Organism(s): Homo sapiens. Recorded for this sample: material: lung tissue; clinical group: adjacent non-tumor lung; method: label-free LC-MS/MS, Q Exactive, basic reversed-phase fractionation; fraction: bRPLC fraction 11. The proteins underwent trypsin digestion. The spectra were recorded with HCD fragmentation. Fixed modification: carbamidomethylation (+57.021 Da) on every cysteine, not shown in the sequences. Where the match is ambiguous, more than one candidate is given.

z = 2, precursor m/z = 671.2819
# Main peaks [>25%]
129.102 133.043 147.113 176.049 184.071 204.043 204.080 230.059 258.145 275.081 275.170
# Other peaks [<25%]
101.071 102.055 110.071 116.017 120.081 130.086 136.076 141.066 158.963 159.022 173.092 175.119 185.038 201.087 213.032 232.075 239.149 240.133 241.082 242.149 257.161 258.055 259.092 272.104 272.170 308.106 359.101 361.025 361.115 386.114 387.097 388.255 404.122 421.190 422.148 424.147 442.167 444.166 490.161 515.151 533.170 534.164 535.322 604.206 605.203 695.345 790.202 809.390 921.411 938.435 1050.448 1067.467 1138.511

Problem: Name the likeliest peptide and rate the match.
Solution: [Carbamyl]-CAEENCFIQK
Probability correct: 0.99
Alternatives: nothing close

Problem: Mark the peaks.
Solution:
ion	m/z
immonium Q	101.071
immonium E	102.055
immonium F	120.081
y1-H2O	129.102
y1-NH3	130.086
immonium C(cam)	133.043
y1	147.113
AE-CO internal	173.092
a1	176.049
AE internal	201.087
b1	204.043
EE-H2O internal	241.082
IQ internal	242.149
y2-H2O	257.161
y2-NH3	258.145
EE internal	259.092
b2	275.081
y2	275.170
CF internal	308.106
b3-H2O	386.114
y3	388.255
b3	404.122
CFI internal	421.190
NCF internal	422.148
b4-H2O	515.151
b4	533.170
y4	535.322
y5	695.345
y6	809.390
y7-NH3	921.411
y7	938.435
y8-NH3	1050.448
y9	1138.511

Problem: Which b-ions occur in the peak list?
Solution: b1, b2, b3 and b4.